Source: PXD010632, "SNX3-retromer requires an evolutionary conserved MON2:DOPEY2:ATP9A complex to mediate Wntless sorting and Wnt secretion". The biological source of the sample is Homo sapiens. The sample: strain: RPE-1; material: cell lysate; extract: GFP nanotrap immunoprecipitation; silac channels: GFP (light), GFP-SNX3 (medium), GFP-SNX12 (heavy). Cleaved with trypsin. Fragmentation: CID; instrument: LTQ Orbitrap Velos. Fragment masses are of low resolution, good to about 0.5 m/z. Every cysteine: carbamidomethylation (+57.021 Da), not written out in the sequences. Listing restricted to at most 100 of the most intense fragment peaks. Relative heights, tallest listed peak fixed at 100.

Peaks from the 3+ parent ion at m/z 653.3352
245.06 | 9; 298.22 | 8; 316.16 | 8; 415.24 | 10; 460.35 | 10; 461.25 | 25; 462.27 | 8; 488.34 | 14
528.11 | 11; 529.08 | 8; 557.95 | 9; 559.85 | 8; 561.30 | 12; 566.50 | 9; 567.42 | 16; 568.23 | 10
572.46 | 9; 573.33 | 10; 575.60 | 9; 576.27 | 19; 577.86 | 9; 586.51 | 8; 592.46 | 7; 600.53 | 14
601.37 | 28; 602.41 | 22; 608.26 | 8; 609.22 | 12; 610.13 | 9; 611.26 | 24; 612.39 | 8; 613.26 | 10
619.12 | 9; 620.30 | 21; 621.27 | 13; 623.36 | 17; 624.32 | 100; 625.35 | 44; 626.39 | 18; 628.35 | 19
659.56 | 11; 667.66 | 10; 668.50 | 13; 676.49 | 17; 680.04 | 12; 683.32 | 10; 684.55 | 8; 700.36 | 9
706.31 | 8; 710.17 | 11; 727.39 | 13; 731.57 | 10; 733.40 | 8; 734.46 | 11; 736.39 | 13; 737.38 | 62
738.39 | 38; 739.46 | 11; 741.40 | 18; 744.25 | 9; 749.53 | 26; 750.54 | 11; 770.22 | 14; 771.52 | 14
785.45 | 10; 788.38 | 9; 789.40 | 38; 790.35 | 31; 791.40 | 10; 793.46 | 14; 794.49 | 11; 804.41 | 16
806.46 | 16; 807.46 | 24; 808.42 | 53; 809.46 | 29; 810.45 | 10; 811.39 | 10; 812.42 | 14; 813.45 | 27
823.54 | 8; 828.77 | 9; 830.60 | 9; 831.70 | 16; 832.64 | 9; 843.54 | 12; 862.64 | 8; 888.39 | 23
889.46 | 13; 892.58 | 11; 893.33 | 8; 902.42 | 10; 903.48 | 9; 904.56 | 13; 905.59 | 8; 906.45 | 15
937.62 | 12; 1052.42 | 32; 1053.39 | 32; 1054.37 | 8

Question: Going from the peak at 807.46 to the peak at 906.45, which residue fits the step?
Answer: Observed difference: 98.99. Matching residue: valine (V). Residue mass: 99.07.

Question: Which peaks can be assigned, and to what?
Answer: 298.22: y2 +FK(+4.03) | 461.25: y3 +Y | 624.32: y4 +Y | 737.38: y5 +I | 808.42: y6 +A | 1052.42: y8 +DE | 807.46: b7 | 906.45: b8 +V | 611.26: b11^2 +DEA | 749.53: b13^2 +IY | 904.56: b15^2 +YF | 561.30: b5-H2O | 576.27: y9^2 or b10^2 | 789.40: b7-H2O or y13-H2O^2 | 462.27: y3 M+1 | 625.35: y4 M+1 | 738.39: y5 M+1 | 809.46: y6 M+1

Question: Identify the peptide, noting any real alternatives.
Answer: ETK(+4.03)DTDIVDEAIYYFK(+4.03) [confident]

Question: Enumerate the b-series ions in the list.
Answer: b7, b8, b11, b13 and b15.